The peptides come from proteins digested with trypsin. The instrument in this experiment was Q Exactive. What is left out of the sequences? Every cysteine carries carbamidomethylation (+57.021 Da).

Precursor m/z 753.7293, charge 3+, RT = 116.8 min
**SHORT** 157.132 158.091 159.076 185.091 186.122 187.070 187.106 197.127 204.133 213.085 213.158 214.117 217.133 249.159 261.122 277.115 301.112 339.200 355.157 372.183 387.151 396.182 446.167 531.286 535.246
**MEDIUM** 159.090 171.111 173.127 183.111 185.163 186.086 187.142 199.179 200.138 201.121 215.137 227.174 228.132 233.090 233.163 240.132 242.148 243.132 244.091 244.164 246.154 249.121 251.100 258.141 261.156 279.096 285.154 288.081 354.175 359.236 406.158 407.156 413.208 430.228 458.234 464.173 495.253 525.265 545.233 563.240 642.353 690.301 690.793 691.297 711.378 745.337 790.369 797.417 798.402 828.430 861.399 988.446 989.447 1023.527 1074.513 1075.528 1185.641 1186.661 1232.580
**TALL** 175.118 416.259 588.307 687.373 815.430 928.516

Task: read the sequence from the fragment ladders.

With m/z 753.7293 and charge 3+, the precursor has a neutral mass of 2258.166 Da.

We read the y series from the C-terminus, starting from water plus a proton (19.018):
y1 175.118: +156.100 = R
y2 246.154: +71.036 = A
y3 359.236: +113.082 = L/I
y4 416.259: +57.023 = G
y5 531.286: +115.027 = D
y6 588.307: +57.021 = G
y7 687.373: +99.066 = V
y8 815.430: +128.057 = Q
y9 928.516: +113.086 = L/I
y? 1185.641: +257.125 = perhaps A + W, or E + K (order unknown)
Last y ion to whole peptide (MH+): 1073.53 = an unassigned stretch

b series read N-terminus first; origin at a proton (1.007):
b2 279.096: +278.089 = perhaps D + Y, or M + M(+15.99) (order unknown)
b3 407.156: +128.060 = Q
b4 464.173: +57.017 = G
b5 563.240: +99.067 = V
b6 691.297: +128.057 = Q
b7 790.369: +99.072 = V
b8 861.399: +71.030 = A
b10 1074.513: +213.114 = perhaps G + R, or N + V (order unknown)
b12 1232.580: +158.067 = perhaps A + S, or G + T (order unknown)

Given the precursor mass, the b ion at 1232.580 and the y ion at 928.516 break bonds that are 99.08 apart: V

Putting the steps together: <gap 278.089>QGVQVA<gap 213.114><gap 158.067>VLQVGDGLAR. This is not a full sequence. Leu and Ile weigh the same, so both are written L.

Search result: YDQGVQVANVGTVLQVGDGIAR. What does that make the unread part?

278.089: YD, 278.090 by calculation
213.114: NV, 213.111 by calculation
158.067: GT, 158.069 by calculation
The peptide's calculated mass is 2258.166 Da.

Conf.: firm
Fragment annotation: y(1) 175.12; y(2) 246.15; y(3) 359.24; y(4) 416.26; y(5) 531.29; y(6) 588.31; y(7) 687.37; y(8) 815.43; y(9) 928.52; y(12) 1185.64; b(2) 279.10; b(3) 407.16; b(4) 464.17; b(5) 563.24; b(6) 691.30; b(7) 790.37; b(8) 861.40; b(10) 1074.51; b(12) 1232.58; y(1)-NH3 158.09; y(8)-H2O 797.42; y(8)-NH3 798.40; b(4)-H2O 446.17; b(5)-H2O 545.23; a(2) 251.10; a(5) 535.25; int(GT) 159.08; int(VA) 171.11; int(TV-CO) 173.13; int(TV-H2O) 183.11; int(VL-CO) 185.16; int(QG) 186.09; int(NV-CO) 186.12; int(VQ-CO) 200.14; int(TV) 201.12; int(VL) 213.16; int(NV) 214.12; int(VQ) 228.13; int(VGT-H2O) 240.13; int(LQ) 242.15; int(DQ) 244.09; int(VGT) 258.14; int(QGV) 285.15; int(DQG) 301.11; int(NVGT) 372.18; int(QGVQ) 413.21